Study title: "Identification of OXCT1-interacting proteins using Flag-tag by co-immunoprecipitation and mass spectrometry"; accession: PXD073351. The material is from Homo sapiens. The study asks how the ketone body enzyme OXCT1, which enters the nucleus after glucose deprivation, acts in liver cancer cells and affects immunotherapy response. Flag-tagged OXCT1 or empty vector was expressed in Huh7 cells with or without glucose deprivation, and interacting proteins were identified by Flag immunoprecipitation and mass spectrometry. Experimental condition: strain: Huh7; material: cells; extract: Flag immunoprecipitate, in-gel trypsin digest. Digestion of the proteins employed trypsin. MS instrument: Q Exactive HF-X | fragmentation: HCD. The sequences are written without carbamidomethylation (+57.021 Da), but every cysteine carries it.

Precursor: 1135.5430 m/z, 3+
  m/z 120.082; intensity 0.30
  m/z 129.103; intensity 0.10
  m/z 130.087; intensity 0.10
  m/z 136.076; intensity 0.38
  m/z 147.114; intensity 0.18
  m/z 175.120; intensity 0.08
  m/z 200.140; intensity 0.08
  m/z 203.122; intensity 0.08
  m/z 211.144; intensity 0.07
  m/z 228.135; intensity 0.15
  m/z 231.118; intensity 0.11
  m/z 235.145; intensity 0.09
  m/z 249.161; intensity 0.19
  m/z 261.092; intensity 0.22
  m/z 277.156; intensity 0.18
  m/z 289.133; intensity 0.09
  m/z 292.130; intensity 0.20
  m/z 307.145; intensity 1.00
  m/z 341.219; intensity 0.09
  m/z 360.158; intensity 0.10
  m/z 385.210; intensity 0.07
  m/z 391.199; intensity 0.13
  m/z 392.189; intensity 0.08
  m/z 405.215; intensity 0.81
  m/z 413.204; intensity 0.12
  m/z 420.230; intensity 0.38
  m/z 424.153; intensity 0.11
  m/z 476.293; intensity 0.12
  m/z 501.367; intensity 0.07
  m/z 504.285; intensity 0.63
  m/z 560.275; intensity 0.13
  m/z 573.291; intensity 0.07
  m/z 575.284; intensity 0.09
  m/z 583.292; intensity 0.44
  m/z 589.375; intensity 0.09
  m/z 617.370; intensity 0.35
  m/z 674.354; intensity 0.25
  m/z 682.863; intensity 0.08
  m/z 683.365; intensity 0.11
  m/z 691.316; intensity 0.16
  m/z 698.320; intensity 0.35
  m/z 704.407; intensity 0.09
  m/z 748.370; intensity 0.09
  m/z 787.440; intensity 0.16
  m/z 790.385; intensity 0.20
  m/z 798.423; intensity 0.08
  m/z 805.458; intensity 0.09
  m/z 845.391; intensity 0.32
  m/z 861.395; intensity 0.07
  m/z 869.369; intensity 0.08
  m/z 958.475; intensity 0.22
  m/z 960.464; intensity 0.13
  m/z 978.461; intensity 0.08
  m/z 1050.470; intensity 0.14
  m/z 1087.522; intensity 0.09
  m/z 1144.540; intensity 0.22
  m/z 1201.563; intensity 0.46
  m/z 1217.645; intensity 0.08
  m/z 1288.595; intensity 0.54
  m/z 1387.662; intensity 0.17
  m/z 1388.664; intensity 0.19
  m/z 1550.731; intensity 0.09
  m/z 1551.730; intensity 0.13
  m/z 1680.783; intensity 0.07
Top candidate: LYQVISTPSDIFMVMEYVSGGELFDYICK
Confidence: 99%
Molecular formula: C156H234N32O47S3
Intensity explained: 83%
Taxon: Homo sapiens
Observed mass: 3403.607 Da
Matched peaks: 120.082 -> immonium F, 129.103 -> y1-H2O, 130.087 -> y1-NH3, 136.076 -> immonium Y, 147.114 -> y1, 200.140 -> internal QV-CO, 203.122 -> internal MV-CO, 228.135 -> internal QV, 231.118 -> internal MV, 249.161 -> a2, 261.092 -> internal ME, 277.156 -> b2, 289.133 -> y2-H2O, 292.130 -> internal YQ, 307.145 -> y2, 341.219 -> internal QVI, 360.158 -> internal VME, 391.199 -> internal YQV, 405.215 -> b3, 413.204 -> internal PSDI, 420.230 -> y3, 424.153 -> internal MEY, 476.293 -> a4, 504.285 -> b4, 560.275 -> internal PSDIF, 583.292 -> y4, 589.375 -> a5, 617.370 -> b5, 691.316 -> internal PSDIFM, 698.320 -> y5, 704.407 -> b6, 787.440 -> b7-H2O, 845.391 -> y6, 958.475 -> y7, 1087.522 -> y8, 1144.540 -> y9, 1201.563 -> y10, 1217.645 -> b11, 1288.595 -> y11, 1387.662 -> y12, 1388.664 -> y12 13C, 1550.731 -> y13, 1551.730 -> y13 13C